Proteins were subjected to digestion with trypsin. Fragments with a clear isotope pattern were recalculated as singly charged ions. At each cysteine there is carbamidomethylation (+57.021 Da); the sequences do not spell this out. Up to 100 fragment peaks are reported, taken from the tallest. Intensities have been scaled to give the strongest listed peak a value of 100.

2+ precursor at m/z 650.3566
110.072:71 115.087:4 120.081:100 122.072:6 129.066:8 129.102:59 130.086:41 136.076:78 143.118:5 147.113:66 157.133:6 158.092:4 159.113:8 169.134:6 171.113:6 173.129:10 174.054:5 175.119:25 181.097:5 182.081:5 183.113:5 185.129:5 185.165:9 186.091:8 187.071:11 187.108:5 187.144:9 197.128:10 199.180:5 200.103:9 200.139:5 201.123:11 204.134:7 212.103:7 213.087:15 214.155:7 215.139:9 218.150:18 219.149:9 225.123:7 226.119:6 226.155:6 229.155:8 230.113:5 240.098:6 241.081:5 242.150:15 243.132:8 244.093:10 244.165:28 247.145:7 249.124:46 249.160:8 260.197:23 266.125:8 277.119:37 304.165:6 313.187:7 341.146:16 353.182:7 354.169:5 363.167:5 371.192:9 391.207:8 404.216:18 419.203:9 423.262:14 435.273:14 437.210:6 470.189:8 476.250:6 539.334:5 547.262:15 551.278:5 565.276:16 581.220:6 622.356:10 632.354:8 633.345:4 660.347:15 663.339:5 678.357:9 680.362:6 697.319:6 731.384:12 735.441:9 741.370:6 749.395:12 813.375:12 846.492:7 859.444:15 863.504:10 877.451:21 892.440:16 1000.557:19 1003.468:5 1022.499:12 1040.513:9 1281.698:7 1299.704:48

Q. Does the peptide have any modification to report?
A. The answer is no.

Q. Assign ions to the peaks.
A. y1 +K at 147.113, y2 +I at 260.197, y3 +Y at 423.262, y5 +AQ at 622.356, y6 +I at 735.441, y7 +Q at 863.504, y8 +H at 1000.557, b2 +EG at 187.071, b4 +LH at 437.210, b5 +Q at 565.276, b6 +I at 678.357, b7 +A at 749.395, b8 +Q at 877.451, b9 +Y at 1040.513, y1-H2O at 129.102, y1-NH3 at 130.086, b4-H2O at 419.203, b5-H2O at 547.262, b6-H2O at 660.347, b7-H2O at 731.384, b8-H2O at 859.444, b9-H2O at 1022.499, p at 1299.704, internal-QIA at 313.187, internal-AQY at 363.167, internal-IAQY at 476.250, imm. H at 110.072, imm. Y at 136.076

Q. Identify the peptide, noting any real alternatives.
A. EGLHQIAQYIK
ID confidence: 99%

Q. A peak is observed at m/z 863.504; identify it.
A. That peak, m/z 863.504, is y7: the last 7 residues (QIAQYIK), charge 1+.

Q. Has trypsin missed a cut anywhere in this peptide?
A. Zero.